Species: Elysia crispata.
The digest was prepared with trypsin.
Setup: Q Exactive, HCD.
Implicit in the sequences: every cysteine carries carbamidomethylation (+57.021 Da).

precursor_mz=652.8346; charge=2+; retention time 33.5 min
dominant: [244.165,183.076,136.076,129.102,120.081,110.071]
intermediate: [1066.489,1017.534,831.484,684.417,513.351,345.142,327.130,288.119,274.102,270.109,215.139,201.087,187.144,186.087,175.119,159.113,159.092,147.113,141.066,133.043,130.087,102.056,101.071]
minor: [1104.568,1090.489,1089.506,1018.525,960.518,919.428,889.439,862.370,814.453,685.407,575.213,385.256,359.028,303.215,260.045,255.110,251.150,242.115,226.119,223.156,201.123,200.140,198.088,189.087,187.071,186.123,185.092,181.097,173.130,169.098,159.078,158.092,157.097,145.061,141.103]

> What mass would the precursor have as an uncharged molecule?
Result 1303.655 Da; calc: (m/z − 1.00728) × 2.

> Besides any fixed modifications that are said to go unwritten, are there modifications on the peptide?
Yes, this peptide carries acetylation on the N-terminus.

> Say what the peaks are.
ion	m/z
y1+ +K	147.113
y2+ +R	303.215
y4+ +PL	513.351
y6+ +GN	684.417
y7+ +F	831.484
y8+ +E	960.518
y9+ +G	1017.534
y10+ +S	1104.568
b2+ +[Acetyl]-SA	201.087
b3+ +S	288.119
b4+ +G	345.142
y1-H2O+	129.102
y1-NH3+	130.087
y7-NH3+	814.453
b2-H2O+	183.076
b3-H2O+	270.109
b4-H2O+	327.130
a1+	102.056
int. SGE	274.102
imm(F)	120.081

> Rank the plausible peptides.
[Acetyl]-SASGEFGNPLRK
Certainty: 99%
Close rivals: none

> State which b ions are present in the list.
b2, b3 and b4.

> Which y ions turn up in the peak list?
y1, y2, y4, y6, y7, y8, y9 and y10.